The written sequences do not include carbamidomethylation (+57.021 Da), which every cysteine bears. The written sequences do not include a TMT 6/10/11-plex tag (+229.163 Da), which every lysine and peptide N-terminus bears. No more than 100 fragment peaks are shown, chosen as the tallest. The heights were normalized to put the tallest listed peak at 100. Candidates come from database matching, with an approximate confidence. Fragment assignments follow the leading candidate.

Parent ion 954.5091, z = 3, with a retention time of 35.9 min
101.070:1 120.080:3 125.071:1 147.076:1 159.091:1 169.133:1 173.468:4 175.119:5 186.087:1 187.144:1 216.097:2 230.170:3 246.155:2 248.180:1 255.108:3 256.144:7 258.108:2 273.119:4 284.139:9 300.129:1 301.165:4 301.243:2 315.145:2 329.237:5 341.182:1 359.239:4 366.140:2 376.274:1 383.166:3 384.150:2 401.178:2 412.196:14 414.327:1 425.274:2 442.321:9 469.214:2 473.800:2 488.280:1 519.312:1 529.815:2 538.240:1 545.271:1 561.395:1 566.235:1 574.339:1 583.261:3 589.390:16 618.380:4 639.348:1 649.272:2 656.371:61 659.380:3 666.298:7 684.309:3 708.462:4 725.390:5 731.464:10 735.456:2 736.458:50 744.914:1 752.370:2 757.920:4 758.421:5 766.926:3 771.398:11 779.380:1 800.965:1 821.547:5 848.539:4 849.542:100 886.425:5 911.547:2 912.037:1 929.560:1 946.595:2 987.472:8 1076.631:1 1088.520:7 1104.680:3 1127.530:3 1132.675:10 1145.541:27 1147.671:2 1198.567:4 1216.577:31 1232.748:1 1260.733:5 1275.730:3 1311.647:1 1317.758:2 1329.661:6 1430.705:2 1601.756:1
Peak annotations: imm(Q) = 101.070, imm(F) = 120.080, imm(W) = 159.091, y_1 = 175.119, int QG = 186.087, int NT = 216.097, tag ion = 230.170, y_2 = 246.155, int GNT-H2O = 255.108, int PW-CO = 256.144, int GNT = 273.119, int PW = 284.139, int QGN = 300.129, a_1 = 301.243, int WQ = 315.145, b_1 = 329.237, y_3 = 359.239, int QGNT = 401.178, int PWQ = 412.196, a_2 = 414.327, b_2 = 442.321, y_4 = 488.280, a_3 = 561.395, int PWQGN = 583.261, b_3 = 589.390, y_6-NH3 = 639.348, y_6 = 656.371, int PWQGNT = 684.309, a_4 = 708.462, b_4 = 736.458, y_7 = 771.398, a_5 = 821.547, b_5 = 849.542, y_8 = 886.425, b_6 = 946.595, y_9 = 987.472, y_10 = 1088.520, a_7 = 1104.680, y_11-H2O = 1127.530, b_7 = 1132.675, y_11 = 1145.541, y_12-H2O = 1198.567, y_12 = 1216.577, b_8 = 1260.733, y_13-H2O = 1311.647, b_9 = 1317.758, y_13 = 1329.661, y_14 = 1430.705
Top hit: VIFFLPWQGNTIAGTTDDPAELAR (90%)
Theoretical neutral mass: 2860.4962 Da
Error: +3.2 ppm
Matched intensity: 81%
Bond coverage: 22 of 23
Organism: Chaetomium thermophilum
Neutral mass: 2860.505 Da
Residues whose order the peaks leave open: P19-A20

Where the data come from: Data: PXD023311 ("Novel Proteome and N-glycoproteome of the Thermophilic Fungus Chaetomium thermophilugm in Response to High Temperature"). Species sampled: Thermochaetoides thermophila. Conditions of this sample: strain: CGMCC 3.17990; material: mycelium; medium: CCM medium; time: 3 days growth; temperature: 30, 50 and 55 °C mixed in one TMT set; fraction: 16. The digestion used trypsin. MS/MS on Q Exactive Plus, fragmentation by HCD.